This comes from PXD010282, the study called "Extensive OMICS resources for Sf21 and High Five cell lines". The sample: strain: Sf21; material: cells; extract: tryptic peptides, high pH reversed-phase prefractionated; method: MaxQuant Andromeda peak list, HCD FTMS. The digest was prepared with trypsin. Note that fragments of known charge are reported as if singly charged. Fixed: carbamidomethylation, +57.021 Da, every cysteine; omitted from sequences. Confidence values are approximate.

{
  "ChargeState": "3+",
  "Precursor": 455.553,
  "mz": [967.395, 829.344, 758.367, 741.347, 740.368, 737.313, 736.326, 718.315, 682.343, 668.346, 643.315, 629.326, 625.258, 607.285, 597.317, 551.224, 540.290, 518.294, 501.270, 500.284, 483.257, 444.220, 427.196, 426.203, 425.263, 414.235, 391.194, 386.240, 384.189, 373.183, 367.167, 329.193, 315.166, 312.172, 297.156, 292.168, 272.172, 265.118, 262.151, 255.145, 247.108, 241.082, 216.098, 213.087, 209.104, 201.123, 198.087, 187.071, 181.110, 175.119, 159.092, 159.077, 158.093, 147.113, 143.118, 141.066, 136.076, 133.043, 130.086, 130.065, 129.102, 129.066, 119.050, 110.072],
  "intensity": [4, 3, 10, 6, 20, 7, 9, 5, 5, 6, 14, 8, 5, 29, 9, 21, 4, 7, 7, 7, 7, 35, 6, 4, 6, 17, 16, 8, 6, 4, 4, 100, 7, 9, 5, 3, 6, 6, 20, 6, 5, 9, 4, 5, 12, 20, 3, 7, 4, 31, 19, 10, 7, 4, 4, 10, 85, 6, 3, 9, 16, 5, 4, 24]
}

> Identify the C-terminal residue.
Arginine, symbol R.

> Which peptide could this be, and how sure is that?
KGEVSQEYN[Deamidated]GPR
Certainty: 99%
Other contenders: -

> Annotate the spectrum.
329.193 [y3]; 136.076 [imm(Y)]; 444.220 [y4]; 175.119 [y1]; 607.285 [y5]; 414.235 [b4]; 758.367 [b7]; 159.077 [GE-CO internal]; 736.326 [y6]; 629.326 [b6]; 386.240 [a4]; 315.166 [b3]; 158.093 [y1-NH3]; 501.270 [b5]; 483.257 [b5-H2O]; 187.071 [GE internal]; 255.145 [y2-NH3]; 272.172 [y2]; 427.196 [y4-NH3]; 741.347 [b7-NH3]; 297.156 [b3-H2O]; 718.315 [y6-H2O]; 216.098 [SQ internal]; 198.087 [SQ-H2O internal]

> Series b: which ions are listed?
b3, b4, b5, b6 and b7.

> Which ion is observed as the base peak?
m/z 329.193: y3, the last 3 residues (GPR), charge 1+.

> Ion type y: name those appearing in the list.
y1, y2, y3, y4, y5 and y6.